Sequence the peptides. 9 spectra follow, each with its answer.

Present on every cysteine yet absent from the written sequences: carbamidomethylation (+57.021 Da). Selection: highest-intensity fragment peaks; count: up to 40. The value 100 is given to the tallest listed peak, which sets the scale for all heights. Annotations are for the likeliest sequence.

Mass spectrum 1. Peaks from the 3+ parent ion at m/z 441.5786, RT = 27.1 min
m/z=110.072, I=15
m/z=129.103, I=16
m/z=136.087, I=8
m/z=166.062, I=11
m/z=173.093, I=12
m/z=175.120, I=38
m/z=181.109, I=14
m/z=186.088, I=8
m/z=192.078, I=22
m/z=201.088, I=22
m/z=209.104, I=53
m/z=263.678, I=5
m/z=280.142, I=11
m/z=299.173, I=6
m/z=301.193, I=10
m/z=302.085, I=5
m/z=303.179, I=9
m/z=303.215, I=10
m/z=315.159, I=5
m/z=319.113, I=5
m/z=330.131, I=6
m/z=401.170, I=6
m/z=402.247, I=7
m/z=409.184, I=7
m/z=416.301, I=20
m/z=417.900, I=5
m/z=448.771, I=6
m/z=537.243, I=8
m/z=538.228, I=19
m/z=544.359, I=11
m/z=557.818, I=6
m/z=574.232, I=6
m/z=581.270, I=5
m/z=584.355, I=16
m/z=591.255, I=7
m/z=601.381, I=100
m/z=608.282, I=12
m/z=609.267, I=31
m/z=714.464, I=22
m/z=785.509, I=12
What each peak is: 175.120 -> y1; 303.215 -> y2; 416.301 -> y3; 544.359 -> y4; 601.381 -> y5; 301.193 -> y5 2+; 714.464 -> y6; 785.509 -> y7; 557.818 -> y10 2+; 417.900 -> y11 3+; 209.104 -> b2; 280.142 -> b3; 409.184 -> b4; 538.228 -> b5; 609.267 -> b6; 584.355 -> y5-NH3; 591.255 -> b6-H2O; 181.109 -> a2; 581.270 -> a6; 173.093 -> internal AE-CO; 186.088 -> internal GQ; 201.088 -> internal AE; 299.173 -> internal IGQ; 330.131 -> internal AEQ[Deamidated]; 401.170 -> internal AEQ[Deamidated]A; 110.072 -> H immonium
Interpretation: AHAEQ[Deamidated]AIGQLKR (prob. 0.99)

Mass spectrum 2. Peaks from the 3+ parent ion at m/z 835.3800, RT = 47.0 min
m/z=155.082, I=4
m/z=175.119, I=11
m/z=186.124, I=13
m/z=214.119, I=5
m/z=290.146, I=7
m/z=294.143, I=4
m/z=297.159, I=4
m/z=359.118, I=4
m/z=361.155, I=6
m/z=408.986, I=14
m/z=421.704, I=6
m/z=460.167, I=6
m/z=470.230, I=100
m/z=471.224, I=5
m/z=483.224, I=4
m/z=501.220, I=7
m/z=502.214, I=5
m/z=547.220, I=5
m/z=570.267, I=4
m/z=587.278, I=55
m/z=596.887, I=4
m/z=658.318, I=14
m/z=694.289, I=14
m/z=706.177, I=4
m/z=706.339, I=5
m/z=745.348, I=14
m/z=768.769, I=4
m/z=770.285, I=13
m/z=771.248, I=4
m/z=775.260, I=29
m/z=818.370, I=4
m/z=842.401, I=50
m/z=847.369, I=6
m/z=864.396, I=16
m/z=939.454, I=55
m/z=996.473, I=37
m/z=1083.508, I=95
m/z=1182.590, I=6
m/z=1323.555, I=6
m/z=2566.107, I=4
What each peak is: 175.119 -> y1; 290.146 -> y2; 587.278 -> y5; 294.143 -> y5 2+; 658.318 -> y6; 745.348 -> y7; 842.401 -> y8; 421.704 -> y8 2+; 939.454 -> y9; 470.230 -> y9 2+; 996.473 -> y10; 1083.508 -> y11; 155.082 -> internal GP; 359.118 -> internal DDQ; 460.167 -> internal TDDQ
Interpretation: [Carbamyl]-NVMSAFGLTDDQVSGPPSAPAEDR (prob. 0.90)

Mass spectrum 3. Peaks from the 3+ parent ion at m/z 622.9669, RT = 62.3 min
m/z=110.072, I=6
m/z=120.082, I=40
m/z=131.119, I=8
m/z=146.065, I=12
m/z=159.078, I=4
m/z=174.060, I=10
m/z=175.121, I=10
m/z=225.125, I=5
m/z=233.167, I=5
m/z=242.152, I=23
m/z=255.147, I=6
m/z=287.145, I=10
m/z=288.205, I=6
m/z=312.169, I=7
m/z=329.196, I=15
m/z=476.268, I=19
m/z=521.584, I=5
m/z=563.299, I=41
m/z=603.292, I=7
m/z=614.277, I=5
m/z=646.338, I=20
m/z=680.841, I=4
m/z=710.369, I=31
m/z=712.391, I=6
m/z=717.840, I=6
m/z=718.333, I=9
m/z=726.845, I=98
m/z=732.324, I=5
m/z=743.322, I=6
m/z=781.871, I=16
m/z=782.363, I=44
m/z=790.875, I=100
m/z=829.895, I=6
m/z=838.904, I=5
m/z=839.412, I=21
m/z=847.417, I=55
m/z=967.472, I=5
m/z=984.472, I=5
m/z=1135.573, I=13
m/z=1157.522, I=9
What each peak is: 175.121 -> y1; 329.196 -> y3; 476.268 -> y4; 563.299 -> y5; 710.369 -> y6; 839.412 -> y7; 967.472 -> y8; 1135.573 -> y10; 646.338 -> y11 2+; 1157.522 -> b9; 255.147 -> y2-NH3; 312.169 -> y3-NH3; 717.840 -> y12-NH3 2+; 781.871 -> y13-NH3 2+; 120.082 -> F immonium
Interpretation: [Carbamyl]-MLQCRPAQEFSFGPR (prob. 0.99)

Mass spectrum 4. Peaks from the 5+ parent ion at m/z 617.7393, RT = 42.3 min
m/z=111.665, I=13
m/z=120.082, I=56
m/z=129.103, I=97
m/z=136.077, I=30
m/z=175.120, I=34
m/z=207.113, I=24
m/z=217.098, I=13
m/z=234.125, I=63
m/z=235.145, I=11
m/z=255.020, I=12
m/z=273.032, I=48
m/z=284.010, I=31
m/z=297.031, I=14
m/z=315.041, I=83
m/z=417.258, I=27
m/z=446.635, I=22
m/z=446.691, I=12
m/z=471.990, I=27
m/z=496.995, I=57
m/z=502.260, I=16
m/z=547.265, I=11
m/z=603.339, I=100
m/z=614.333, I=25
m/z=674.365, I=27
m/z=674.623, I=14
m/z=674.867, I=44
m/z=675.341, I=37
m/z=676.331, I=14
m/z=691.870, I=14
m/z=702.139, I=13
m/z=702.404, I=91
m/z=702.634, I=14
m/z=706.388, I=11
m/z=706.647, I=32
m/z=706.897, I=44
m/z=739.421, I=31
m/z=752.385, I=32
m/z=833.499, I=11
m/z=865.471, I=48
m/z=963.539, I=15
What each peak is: 175.120 -> y1; 417.258 -> y3; 603.339 -> y4; 702.404 -> y5; 865.471 -> y6; 739.421 -> y11 2+; 234.125 -> a2; 547.265 -> internal NERF; 120.082 -> F immonium; 136.077 -> Y immonium
Interpretation: NFKTTNERFLNQIKVQEKYVWNKR selected as M+1 (prob. 0.90)

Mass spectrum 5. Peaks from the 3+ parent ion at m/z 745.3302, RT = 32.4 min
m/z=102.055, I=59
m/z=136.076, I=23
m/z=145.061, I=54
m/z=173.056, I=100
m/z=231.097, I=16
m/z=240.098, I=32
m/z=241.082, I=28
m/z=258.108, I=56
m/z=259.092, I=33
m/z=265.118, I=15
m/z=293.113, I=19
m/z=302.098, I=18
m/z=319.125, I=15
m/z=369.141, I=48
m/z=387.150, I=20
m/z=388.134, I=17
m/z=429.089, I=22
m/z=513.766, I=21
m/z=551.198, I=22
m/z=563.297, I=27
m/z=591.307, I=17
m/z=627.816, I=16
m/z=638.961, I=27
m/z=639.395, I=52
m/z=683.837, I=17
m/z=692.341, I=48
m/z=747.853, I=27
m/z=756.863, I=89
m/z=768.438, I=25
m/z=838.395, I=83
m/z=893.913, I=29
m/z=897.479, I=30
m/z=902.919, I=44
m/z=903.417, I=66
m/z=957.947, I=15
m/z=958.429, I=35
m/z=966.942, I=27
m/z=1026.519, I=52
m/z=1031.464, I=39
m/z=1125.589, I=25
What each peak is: 639.395 -> y6; 768.438 -> y7; 897.479 -> y8; 1026.519 -> y9; 513.766 -> y9 2+; 1125.589 -> y10; 563.297 -> y10 2+; 627.816 -> y11 2+; 692.341 -> y12 2+; 756.863 -> y13 2+; 838.395 -> y14 2+; 902.919 -> y15 2+; 966.942 -> y16 2+; 1031.464 -> y17 2+; 173.056 -> b1; 302.098 -> b2; 747.853 -> y13-H2O 2+; 893.913 -> y15-H2O 2+; 957.947 -> y16-H2O 2+; 958.429 -> y16-NH3 2+; 145.061 -> a1; 231.097 -> internal EE-CO; 240.098 -> internal EQ-H2O; 241.082 -> internal EE-H2O; 258.108 -> internal EQ; 259.092 -> internal EE; 265.118 -> internal EY-CO; 293.113 -> internal EY; 369.141 -> internal EQE-H2O; 387.150 -> internal EQE; 388.134 -> internal EEE; 551.198 -> internal EYEE; 102.055 -> E immonium; 136.076 -> Y immonium; 903.417 -> y15 2+ iso1
Interpretation: [Carbamyl]-EEQEYEEEVEEEPRPAAK (prob. 0.99)

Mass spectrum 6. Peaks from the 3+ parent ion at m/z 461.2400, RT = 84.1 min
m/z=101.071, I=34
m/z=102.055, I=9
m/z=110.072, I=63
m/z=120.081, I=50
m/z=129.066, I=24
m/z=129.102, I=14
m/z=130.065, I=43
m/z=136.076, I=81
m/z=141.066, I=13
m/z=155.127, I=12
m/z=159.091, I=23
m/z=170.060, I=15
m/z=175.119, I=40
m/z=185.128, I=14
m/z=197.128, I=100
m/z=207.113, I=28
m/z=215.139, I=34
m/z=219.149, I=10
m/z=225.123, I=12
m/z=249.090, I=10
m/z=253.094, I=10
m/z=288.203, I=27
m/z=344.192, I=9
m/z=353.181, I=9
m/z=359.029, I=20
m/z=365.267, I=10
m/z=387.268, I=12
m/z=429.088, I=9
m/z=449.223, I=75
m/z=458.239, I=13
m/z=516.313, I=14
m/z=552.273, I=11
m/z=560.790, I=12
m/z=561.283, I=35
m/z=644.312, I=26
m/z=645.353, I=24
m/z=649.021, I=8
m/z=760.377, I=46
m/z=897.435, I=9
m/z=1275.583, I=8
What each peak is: 175.119 -> y1; 288.203 -> y2; 387.268 -> y3; 516.313 -> y4; 645.353 -> y5; 760.377 -> y6; 897.435 -> y7; 449.223 -> y7 2+; 560.790 -> y9-H2O 2+; 561.283 -> y9-NH3 2+; 225.123 -> b2-H2O; 353.181 -> b3-H2O; 102.055 -> a1; 215.139 -> a2; 253.094 -> internal HD; 101.071 -> Q immonium; 110.072 -> H immonium
Interpretation: ELQIHDEEVLR selected as M+1 (prob. 0.90)

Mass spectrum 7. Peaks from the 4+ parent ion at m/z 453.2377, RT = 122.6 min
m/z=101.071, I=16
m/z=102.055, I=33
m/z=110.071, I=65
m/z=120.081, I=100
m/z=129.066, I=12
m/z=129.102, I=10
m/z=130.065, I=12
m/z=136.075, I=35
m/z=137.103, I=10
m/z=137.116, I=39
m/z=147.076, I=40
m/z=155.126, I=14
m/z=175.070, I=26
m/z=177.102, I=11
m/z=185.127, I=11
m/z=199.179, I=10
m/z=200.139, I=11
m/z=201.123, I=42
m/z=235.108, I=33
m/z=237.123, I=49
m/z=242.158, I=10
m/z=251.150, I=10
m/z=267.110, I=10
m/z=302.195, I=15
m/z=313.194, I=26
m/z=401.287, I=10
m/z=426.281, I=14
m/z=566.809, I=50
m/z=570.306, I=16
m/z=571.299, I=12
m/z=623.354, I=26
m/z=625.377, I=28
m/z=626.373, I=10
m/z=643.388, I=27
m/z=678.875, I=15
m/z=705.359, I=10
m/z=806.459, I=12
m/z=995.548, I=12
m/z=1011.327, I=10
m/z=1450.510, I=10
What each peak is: 401.287 -> y3; 625.377 -> y5; 313.194 -> y5 2+; 995.548 -> y8; 566.809 -> y9 2+; 623.354 -> y10 2+; 175.070 -> b2; 678.875 -> y11-NH3 2+; 147.076 -> a2; 251.150 -> internal LH; 267.110 -> internal HE; 101.071 -> Q immonium; 102.055 -> E immonium; 110.071 -> H immonium; 120.081 -> F immonium
Interpretation: SSDFQLHELQSHLLR (prob. 0.90)

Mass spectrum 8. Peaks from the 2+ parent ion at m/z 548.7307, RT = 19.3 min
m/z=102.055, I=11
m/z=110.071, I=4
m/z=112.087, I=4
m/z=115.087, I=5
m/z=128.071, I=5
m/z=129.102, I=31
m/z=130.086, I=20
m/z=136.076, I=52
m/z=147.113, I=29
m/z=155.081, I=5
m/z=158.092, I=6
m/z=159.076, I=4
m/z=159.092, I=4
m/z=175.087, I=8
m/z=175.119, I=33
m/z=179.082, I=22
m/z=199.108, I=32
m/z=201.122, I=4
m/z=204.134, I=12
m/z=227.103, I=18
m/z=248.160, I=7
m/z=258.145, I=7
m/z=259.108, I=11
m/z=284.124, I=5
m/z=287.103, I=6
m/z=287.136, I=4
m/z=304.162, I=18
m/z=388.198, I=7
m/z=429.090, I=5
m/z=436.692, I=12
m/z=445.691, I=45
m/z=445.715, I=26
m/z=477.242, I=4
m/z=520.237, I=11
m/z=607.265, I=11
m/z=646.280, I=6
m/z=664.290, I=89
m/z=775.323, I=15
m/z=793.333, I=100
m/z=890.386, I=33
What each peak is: 175.119 -> y1; 304.162 -> y2; 520.237 -> y4; 607.265 -> y5; 664.290 -> y6; 793.333 -> y7; 890.386 -> y8; 158.092 -> y1-NH3; 287.136 -> y2-NH3; 646.280 -> y6-H2O; 775.323 -> y7-H2O; 436.692 -> y8-H2O 2+; 179.082 -> a1; 199.108 -> internal PE-CO; 227.103 -> internal PE; 284.124 -> internal PEG; 102.055 -> E immonium; 112.087 -> R-NH3 immonium; 136.076 -> Y immonium
Interpretation: [Carbamyl]-YPEGSSEER (prob. 0.99)

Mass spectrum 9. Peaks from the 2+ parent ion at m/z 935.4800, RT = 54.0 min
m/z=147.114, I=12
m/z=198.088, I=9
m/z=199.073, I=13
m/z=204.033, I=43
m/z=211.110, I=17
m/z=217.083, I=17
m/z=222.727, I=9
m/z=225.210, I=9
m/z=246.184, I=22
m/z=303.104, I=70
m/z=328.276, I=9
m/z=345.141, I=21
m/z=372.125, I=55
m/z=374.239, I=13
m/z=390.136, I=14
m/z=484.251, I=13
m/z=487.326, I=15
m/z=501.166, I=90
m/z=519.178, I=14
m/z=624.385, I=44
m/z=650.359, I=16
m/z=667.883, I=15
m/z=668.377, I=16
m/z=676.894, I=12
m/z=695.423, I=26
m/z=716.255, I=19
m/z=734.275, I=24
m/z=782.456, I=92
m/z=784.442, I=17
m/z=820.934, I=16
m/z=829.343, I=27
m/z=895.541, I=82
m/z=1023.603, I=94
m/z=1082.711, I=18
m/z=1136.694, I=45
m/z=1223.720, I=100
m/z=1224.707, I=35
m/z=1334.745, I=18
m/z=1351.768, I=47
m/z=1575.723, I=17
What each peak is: 147.114 -> y1; 246.184 -> y2; 374.239 -> y3; 487.326 -> y4; 624.385 -> y5; 695.423 -> y6; 782.456 -> y7; 895.541 -> y8; 1023.603 -> y9; 1136.694 -> y10; 1223.720 -> y11; 1351.768 -> y12; 734.275 -> b6; 1334.745 -> y12-NH3; 667.883 -> y12-NH3 2+; 829.343 -> b7-H2O; 199.073 -> internal SE-H2O; 217.083 -> internal SE; 345.141 -> internal SEQ
Interpretation: [Carbamyl]-CVSEQSLQLSAHLQVK (prob. 0.90)

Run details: Derived from Homo sapiens. The digesting enzyme was trypsin. The data were collected using HCD fragmentation.